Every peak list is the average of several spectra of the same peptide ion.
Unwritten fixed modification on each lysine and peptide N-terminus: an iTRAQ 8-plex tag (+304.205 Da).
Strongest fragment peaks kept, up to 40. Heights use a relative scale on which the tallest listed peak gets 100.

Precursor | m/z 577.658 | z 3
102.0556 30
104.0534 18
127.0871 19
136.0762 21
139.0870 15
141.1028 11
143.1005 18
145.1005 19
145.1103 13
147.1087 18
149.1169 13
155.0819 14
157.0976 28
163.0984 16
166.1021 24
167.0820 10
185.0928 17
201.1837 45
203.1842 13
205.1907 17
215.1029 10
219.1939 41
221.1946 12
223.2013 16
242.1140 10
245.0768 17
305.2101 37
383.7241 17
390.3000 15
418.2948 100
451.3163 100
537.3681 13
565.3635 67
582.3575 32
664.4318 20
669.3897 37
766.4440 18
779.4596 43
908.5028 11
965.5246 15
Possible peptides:
* IFVDEGPSMK | 0.99
Modified residues: only the fixed ones
Calculated mass: 1729.9534 Da
Intensity explained: 69%
Species: Escherichia coli
Order not fixed by the main ion series: none
Ions assigned: E immonium = 102.0556; M immonium = 104.0534; int(GP-CO) = 127.0871; int(GP) = 155.0819; int(PS-CO) = 157.0976; int(PS-H2O) = 167.0820; int(PS) = 185.0928; int(VD) = 215.1029; int(GPS) = 242.1140; int(DE) = 245.0768; tag ion = 305.2101; y4^2+ = 383.7241; a1 = 390.3000; b1 = 418.2948; y1 = 451.3163; a2 = 537.3681; b2 = 565.3635; y2 = 582.3575; b3 = 664.4318; y3 = 669.3897; y4 = 766.4440; b4 = 779.4596; b5 = 908.5028; b6 = 965.5246

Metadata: The biological source of the sample is Escherichia coli. Fragmentation was carried out by HCD.